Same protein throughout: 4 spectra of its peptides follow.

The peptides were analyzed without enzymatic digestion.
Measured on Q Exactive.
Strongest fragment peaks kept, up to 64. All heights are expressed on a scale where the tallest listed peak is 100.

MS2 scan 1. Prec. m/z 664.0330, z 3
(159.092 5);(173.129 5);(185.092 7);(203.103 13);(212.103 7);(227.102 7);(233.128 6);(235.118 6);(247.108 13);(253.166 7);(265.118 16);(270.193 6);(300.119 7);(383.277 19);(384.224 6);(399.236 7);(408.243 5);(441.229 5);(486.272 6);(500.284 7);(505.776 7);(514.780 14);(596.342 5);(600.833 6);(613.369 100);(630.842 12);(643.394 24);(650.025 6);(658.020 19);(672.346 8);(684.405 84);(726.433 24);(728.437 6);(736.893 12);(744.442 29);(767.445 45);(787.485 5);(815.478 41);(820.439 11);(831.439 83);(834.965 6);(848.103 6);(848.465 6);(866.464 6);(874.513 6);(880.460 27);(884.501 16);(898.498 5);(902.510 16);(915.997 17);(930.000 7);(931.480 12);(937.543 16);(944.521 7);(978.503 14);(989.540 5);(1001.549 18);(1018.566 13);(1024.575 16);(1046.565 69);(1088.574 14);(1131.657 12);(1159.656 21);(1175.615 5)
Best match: IRLPYTASSGLM(+15.99)APREVL (confidence 99%)
Annotated peaks:
(159.092 5) (n/a);(173.129 5) (n/a);(185.092 7) (n/a);(203.103 13) (n/a);(212.103 7) (n/a);(227.102 7) (n/a);(233.128 6) (n/a);(235.118 6) (n/a);(247.108 13) (int. YT-H2O);(253.166 7) (b2-NH3);(265.118 16) (int. YT);(270.193 6) (b2);(300.119 7) (n/a);(383.277 19) (b3);(384.224 6) (n/a);(399.236 7) (b7-H2O++);(408.243 5) (b7++);(441.229 5) (n/a);(486.272 6) (b9-H2O++);(500.284 7) (n/a);(505.776 7) (n/a);(514.780 14) (b10-H2O++);(596.342 5) (y5-NH3);(600.833 6) (n/a);(613.369 100) (y5);(630.842 12) (n/a);(643.394 24) (b5);(650.025 6) (n/a);(658.020 19) (n/a);(672.346 8) (n/a);(684.405 84) (y6);(726.433 24) (b6-H2O);(728.437 6) (n/a);(736.893 12) (n/a);(744.442 29) (b6);(767.445 45) (y7-CH4SO);(787.485 5) (a7);(815.478 41) (b7);(820.439 11) (n/a);(831.439 83) (y7);(834.965 6) (n/a);(848.103 6) (n/a);(848.465 6) (n/a);(866.464 6) (n/a);(874.513 6) (a8);(880.460 27) (b16++);(884.501 16) (b8-H2O);(898.498 5) (n/a);(902.510 16) (b8);(915.997 17) (n/a);(930.000 7) (b17++);(931.480 12) (n/a);(937.543 16) (y9-CH4SO);(944.521 7) (y8);(978.503 14) (n/a);(989.540 5) (b9);(1001.549 18) (y9);(1018.566 13) (a10);(1024.575 16) (y10-CH4SO);(1046.565 69) (b10);(1088.574 14) (y10);(1131.657 12) (a11);(1159.656 21) (b11);(1175.615 5) (y11)

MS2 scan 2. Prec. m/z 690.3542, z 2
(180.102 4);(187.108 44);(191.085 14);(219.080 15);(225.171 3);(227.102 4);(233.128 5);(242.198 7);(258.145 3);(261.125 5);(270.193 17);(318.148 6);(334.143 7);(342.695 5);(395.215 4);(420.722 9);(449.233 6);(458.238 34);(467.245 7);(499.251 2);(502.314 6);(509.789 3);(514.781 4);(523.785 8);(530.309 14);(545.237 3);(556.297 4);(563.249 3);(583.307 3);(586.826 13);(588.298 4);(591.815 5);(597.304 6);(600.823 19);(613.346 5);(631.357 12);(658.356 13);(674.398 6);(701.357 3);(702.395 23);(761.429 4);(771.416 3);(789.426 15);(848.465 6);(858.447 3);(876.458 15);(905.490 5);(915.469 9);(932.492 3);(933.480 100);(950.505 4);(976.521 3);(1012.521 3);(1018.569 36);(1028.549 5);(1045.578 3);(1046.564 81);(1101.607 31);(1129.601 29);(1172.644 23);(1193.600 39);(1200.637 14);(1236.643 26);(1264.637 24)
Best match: RLPYTASSGLM(+15.99)AP (confidence 99%)
Annotated peaks:
(180.102 4) (n/a);(187.108 44) (y2);(191.085 14) (int. M(+15.99)A-CO);(219.080 15) (int. M(+15.99)A);(225.171 3) (n/a);(227.102 4) (n/a);(233.128 5) (int. PY-CO);(242.198 7) (a2);(258.145 3) (int. SGL);(261.125 5) (int. PY);(270.193 17) (b2);(318.148 6) (int. GLM(+15.99));(334.143 7) (y3);(342.695 5) (b6-H2O++);(395.215 4) (b7++);(420.722 9) (n/a);(449.233 6) (n/a);(458.238 34) (b9-H2O++);(467.245 7) (b9++);(499.251 2) (n/a);(502.314 6) (a4);(509.789 3) (n/a);(514.781 4) (b10-H2O++);(523.785 8) (b10++);(530.309 14) (b4);(545.237 3) (n/a);(556.297 4) (n/a);(563.249 3) (n/a);(583.307 3) (n/a);(586.826 13) (n/a);(588.298 4) (b11-H2O++);(591.815 5) (n/a);(597.304 6) (b11++);(600.823 19) (n/a);(613.346 5) (b5-H2O);(631.357 12) (b5);(658.356 13) (parent-CH4SO++);(674.398 6) (a6);(701.357 3) (n/a);(702.395 23) (b6);(761.429 4) (a7);(771.416 3) (b7-H2O);(789.426 15) (b7);(848.465 6) (a8);(858.447 3) (b8-H2O);(876.458 15) (b8);(905.490 5) (a9);(915.469 9) (b9-H2O);(932.492 3) (n/a);(933.480 100) (b9);(950.505 4) (n/a);(976.521 3) (n/a);(1012.521 3) (n/a);(1018.569 36) (a10);(1028.549 5) (b10-H2O);(1045.578 3) (n/a);(1046.564 81) (b10);(1101.607 31) (n/a);(1129.601 29) (b11-CH4SO);(1172.644 23) (n/a);(1193.600 39) (b11);(1200.637 14) (b12-CH4SO);(1236.643 26) (a12);(1264.637 24) (b12)

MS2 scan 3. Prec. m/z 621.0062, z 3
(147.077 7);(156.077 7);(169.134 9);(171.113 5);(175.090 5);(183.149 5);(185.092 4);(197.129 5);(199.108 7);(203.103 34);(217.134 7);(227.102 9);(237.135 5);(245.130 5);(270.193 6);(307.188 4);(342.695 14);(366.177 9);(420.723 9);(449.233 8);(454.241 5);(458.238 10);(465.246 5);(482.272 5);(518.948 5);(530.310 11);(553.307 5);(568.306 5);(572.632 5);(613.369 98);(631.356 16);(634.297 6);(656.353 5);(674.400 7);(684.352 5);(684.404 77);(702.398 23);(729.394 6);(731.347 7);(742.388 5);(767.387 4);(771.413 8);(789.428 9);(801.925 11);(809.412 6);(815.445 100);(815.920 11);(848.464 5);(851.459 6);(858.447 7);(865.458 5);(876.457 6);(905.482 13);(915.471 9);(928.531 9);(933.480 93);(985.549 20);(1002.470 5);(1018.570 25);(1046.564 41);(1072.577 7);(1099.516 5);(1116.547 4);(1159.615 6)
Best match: RLPYTASSGLMAPREVL (confidence 99%)
Annotated peaks:
(147.077 7) (n/a);(156.077 7) (n/a);(169.134 9) (n/a);(171.113 5) (int. GL);(175.090 5) (n/a);(183.149 5) (n/a);(185.092 4) (n/a);(197.129 5) (n/a);(199.108 7) (n/a);(203.103 34) (n/a);(217.134 7) (n/a);(227.102 9) (n/a);(237.135 5) (n/a);(245.130 5) (n/a);(270.193 6) (b2);(307.188 4) (y5++);(342.695 14) (b6-H2O++);(366.177 9) (n/a);(420.723 9) (n/a);(449.233 8) (n/a);(454.241 5) (int. APRE);(458.238 10) (b9-H2O++);(465.246 5) (n/a);(482.272 5) (int. PREV);(518.948 5) (n/a);(530.310 11) (b4);(553.307 5) (n/a);(568.306 5) (n/a);(572.632 5) (n/a);(613.369 98) (y5);(631.356 16) (b5);(634.297 6) (n/a);(656.353 5) (n/a);(674.400 7) (a6);(684.352 5) (n/a);(684.404 77) (y6);(702.398 23) (b6);(729.394 6) (n/a);(731.347 7) (n/a);(742.388 5) (b14-H2O++);(767.387 4) (n/a);(771.413 8) (b7-H2O);(789.428 9) (b7);(801.925 11) (n/a);(809.412 6) (n/a);(815.445 100) (y7);(815.920 11) (b15++);(848.464 5) (a8);(851.459 6) (n/a);(858.447 7) (b8-H2O);(865.458 5) (b16++);(876.457 6) (b8);(905.482 13) (a9);(915.471 9) (b9-H2O);(928.531 9) (y8);(933.480 93) (b9);(985.549 20) (y9);(1002.470 5) (n/a);(1018.570 25) (a10);(1046.564 41) (b10);(1072.577 7) (y10);(1099.516 5) (n/a);(1116.547 4) (n/a);(1159.615 6) (y11)

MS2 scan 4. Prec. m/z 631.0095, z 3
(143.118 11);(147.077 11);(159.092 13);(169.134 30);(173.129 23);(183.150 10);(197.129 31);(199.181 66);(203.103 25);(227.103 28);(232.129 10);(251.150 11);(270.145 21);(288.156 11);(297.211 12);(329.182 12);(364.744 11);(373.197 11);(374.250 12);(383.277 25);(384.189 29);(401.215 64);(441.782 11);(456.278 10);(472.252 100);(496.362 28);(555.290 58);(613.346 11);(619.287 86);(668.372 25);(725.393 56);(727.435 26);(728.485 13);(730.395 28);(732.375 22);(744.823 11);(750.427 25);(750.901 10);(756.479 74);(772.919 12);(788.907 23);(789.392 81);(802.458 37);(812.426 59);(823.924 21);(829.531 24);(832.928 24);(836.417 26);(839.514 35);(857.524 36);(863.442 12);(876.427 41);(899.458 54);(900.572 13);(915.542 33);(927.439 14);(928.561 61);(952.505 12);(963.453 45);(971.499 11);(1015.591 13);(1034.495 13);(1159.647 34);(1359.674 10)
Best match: LIRLPYTASSGLM(+15.99)APRE (confidence 99%)
Annotated peaks:
(143.118 11) (n/a);(147.077 11) (n/a);(159.092 13) (n/a);(169.134 30) (n/a);(173.129 23) (n/a);(183.150 10) (n/a);(197.129 31) (n/a);(199.181 66) (a2);(203.103 25) (n/a);(227.103 28) (n/a);(232.129 10) (n/a);(251.150 11) (n/a);(270.145 21) (n/a);(288.156 11) (n/a);(297.211 12) (b5++);(329.182 12) (n/a);(364.744 11) (n/a);(373.197 11) (n/a);(374.250 12) (n/a);(383.277 25) (b3);(384.189 29) (y3-NH3);(401.215 64) (y3);(441.782 11) (n/a);(456.278 10) (n/a);(472.252 100) (y4);(496.362 28) (b4);(555.290 58) (y5-CH4SO);(613.346 11) (n/a);(619.287 86) (y5);(668.372 25) (y6-CH4SO);(725.393 56) (y7-CH4SO);(727.435 26) (n/a);(728.485 13) (a6);(730.395 28) (n/a);(732.375 22) (y6);(744.823 11) (n/a);(750.427 25) (n/a);(750.901 10) (n/a);(756.479 74) (b6);(772.919 12) (n/a);(788.907 23) (n/a);(789.392 81) (y7);(802.458 37) (n/a);(812.426 59) (y8-CH4SO);(823.924 21) (y15-H2O++);(829.531 24) (a7);(832.928 24) (y15++);(836.417 26) (n/a);(839.514 35) (b7-H2O);(857.524 36) (b7);(863.442 12) (n/a);(876.427 41) (y8);(899.458 54) (y9-CH4SO);(900.572 13) (a8);(915.542 33) (n/a);(927.439 14) (n/a);(928.561 61) (b8);(952.505 12) (n/a);(963.453 45) (y9);(971.499 11) (n/a);(1015.591 13) (b9);(1034.495 13) (y10);(1159.647 34) (b11);(1359.674 10) (n/a)

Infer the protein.
V-type proton ATPase subunit S1 (Atp6ap1, Q9R1Q9, Mus musculus).

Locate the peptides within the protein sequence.
LIRLPYTASSGLMAPRE (172-188), IRLPYTASSGLMAPREVL (173-190), RLPYTASSGLMAP (174-186), RLPYTASSGLMAPREVL (174-190).

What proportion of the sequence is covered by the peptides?
Coverage by residue: 19 of 463 (4%).